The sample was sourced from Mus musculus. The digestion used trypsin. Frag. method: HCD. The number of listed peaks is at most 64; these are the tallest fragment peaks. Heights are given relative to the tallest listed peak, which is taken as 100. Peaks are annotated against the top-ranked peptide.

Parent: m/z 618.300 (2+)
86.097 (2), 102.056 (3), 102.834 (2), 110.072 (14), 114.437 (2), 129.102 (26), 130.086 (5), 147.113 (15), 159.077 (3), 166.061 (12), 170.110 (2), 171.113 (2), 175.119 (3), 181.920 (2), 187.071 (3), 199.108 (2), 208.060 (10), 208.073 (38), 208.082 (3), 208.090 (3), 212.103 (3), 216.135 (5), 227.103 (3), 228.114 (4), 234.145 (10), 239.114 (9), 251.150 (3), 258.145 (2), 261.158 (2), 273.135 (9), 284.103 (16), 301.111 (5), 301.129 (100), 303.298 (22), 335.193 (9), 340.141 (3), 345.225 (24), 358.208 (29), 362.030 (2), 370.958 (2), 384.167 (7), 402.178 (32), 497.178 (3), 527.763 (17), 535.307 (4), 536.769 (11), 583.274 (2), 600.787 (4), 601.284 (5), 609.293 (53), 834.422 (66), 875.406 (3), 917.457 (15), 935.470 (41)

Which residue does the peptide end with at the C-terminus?
Lysine, symbol K.

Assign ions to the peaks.
301.129 b2, 834.422 y8, 609.293 precursor-H2O++, 935.470 y9, 402.178 b3, 129.102 y1-H2O, 527.763 y10-H2O++, 917.457 y9-H2O, 147.113 y1, 110.072 immonium H, 536.769 y10++, 234.145 y2, 273.135 a2, 239.114 internal HT, 335.193 y3, 384.167 b3-H2O, 601.284 internal PSDTVT, 216.135 y2-H2O, 130.086 y1-NH3, 535.307 y5, 171.113 internal TP-CO, 199.108 internal TP

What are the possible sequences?
YHTPSDTVTSK [very strong]